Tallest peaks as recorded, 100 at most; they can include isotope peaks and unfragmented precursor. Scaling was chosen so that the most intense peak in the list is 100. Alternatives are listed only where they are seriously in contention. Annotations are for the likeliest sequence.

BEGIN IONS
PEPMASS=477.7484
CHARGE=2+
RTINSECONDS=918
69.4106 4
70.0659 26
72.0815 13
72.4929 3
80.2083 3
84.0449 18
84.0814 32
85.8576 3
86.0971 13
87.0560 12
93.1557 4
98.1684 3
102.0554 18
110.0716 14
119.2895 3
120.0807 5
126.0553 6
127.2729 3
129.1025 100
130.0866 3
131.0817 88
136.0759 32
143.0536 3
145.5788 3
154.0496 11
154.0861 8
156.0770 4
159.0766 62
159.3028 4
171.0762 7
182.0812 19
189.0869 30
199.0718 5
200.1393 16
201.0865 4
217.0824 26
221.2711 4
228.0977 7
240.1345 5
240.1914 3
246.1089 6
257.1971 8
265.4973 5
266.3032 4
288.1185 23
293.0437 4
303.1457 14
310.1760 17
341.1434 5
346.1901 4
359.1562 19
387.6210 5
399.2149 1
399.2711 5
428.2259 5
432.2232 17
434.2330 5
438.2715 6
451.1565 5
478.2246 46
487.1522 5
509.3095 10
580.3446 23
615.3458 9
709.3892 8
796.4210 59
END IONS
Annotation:
mz,ion
182.0812,y1
310.1760,y2
438.2715,y3
509.3095,y4
580.3446,y5
709.3892,y6
796.4210,y7
434.2330,y8(2+)
159.0766,b2
246.1089,b3
346.1901,y6-H2O(2+)
228.0977,b3-H2O
131.0817,a2
288.1185,internal ASE
359.1562,internal ASEA
399.2711,internal AAKK
84.0449,immonium E-H2O
84.0814,immonium K-NH3
102.0554,immonium E
136.0759,immonium Y
Hits:
#1 SASEAAKKY - confident
Chemical formula: C41H67N11O15
Explained intensity: 49%
Backbone bonds with an ion: 8 of 8
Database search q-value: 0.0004
Taxon: Homo sapiens
Measured neutral mass: 953.482 Da
Residues the ladder does not order: none

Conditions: The sample is from Homo sapiens. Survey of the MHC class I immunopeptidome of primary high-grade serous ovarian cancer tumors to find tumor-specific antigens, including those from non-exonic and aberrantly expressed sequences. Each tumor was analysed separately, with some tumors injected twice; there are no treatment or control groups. Recorded for this sample: material: ovarian tumor tissue; clinical group: high-grade serous ovarian carcinoma; extract: MHC class I immunoprecipitated peptides (W6/32). Was there a digestion step? No, the peptides were measured without protease treatment. The instrument was Q Exactive HF.